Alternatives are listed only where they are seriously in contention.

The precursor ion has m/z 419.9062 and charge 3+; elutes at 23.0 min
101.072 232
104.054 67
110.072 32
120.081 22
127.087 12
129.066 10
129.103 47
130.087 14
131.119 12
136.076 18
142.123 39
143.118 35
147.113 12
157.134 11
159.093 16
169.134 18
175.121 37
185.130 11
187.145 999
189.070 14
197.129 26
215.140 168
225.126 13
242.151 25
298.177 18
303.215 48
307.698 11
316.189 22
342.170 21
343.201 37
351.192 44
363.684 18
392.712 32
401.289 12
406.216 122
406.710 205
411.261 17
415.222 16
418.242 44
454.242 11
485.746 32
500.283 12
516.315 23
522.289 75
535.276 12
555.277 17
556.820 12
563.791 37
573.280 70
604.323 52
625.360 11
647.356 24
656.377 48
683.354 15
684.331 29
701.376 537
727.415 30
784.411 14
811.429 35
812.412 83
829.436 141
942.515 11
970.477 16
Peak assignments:
147.11 → y1
303.22 → y2
418.24 → y3
604.32 → y4
701.38 → y5
351.19 → y5^2
829.44 → y6
415.22 → y6^2
942.52 → y7
522.29 → y8^2
215.14 → b2
316.19 → b3
129.10 → y1-18
130.09 → y1-17
811.43 → y6-18
812.41 → y6-17
406.22 → y6-18^2
406.71 → y6-17^2
197.13 → b2-18
298.18 → b3-18
411.26 → b4-18
187.15 → a2
343.20 → internal-TIQ
101.07 → imm. Q
159.09 → imm. W
Sequence: TITIQPWDRK - high
PTMs: none; Theoretical neutral mass: 1256.6877 Da; Mass error: +7.2 ppm; Matched intensity: 77%; Bond coverage: 8 of 9; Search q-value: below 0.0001; Protein match: Ribosome-recycling factor (frr, A0A4P6HIY7); Protein positions: 63-72
Likely interfering peptide: IAGVDLPR, charge 2, m/z 420.75; its peaks: y1 175.12, b2 185.13, b3 242.15, y4 500.28, y6 656.38, y7 727.42

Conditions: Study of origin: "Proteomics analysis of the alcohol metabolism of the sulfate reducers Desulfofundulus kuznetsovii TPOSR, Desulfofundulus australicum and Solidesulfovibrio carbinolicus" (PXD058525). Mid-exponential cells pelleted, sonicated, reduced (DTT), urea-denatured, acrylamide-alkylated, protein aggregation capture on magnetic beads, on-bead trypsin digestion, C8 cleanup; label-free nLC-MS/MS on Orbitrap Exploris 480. Experimental condition: material: cells; genotype: wild type; treatment: electron donor: methanol; dose: 20 mM; medium: sulfate basal medium with cobalt and vitamin B12; time: mid-exponential phase. Proteolysis was carried out with trypsin. Which instrument and fragmentation? Orbitrap Exploris 480 and HCD.